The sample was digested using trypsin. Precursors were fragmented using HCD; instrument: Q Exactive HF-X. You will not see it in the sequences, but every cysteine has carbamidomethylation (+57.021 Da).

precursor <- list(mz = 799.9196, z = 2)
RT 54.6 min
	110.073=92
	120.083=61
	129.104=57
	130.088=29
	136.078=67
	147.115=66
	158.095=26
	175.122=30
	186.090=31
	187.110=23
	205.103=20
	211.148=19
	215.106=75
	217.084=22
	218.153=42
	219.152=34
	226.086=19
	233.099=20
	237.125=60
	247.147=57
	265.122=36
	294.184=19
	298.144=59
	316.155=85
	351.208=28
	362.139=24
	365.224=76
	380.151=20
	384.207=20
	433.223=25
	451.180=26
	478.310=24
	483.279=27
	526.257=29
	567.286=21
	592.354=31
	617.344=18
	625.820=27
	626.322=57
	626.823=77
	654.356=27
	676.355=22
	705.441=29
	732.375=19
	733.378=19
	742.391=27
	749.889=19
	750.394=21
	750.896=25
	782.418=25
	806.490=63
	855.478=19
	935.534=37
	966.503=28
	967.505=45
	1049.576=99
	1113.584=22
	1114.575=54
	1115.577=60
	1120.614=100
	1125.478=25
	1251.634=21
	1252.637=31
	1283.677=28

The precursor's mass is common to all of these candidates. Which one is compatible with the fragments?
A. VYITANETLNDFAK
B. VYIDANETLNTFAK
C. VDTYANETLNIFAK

VDTYANETLNIFAK, listed as C. Matches among the b and y ions: 4 for A, 3 for B and 13 for C.

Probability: 99%
Marked peaks: [(1120.614, "y_10"), (1049.576, "y_9"), (316.155, "b_3"), (365.224, "y_3"), (215.106, "b_2"), (136.078, "Y immonium"), (147.115, "y_1"), (806.490, "y_7"), (120.083, "F immonium"), (237.125, "internal TY-CO"), (298.144, "b_3-H2O"), (129.104, "y_1-H2O"), (218.153, "y_2"), (935.534, "y_8"), (265.122, "internal TY"), (592.354, "y_5"), (186.090, "internal AN"), (130.088, "y_1-NH3"), (705.441, "y_6"), (1283.677, "y_11"), (158.095, "internal AN-CO"), (362.139, "internal DTY-H2O"), (478.310, "y_4"), (187.110, "a_2"), (217.084, "internal DT"), (380.151, "internal DTY")]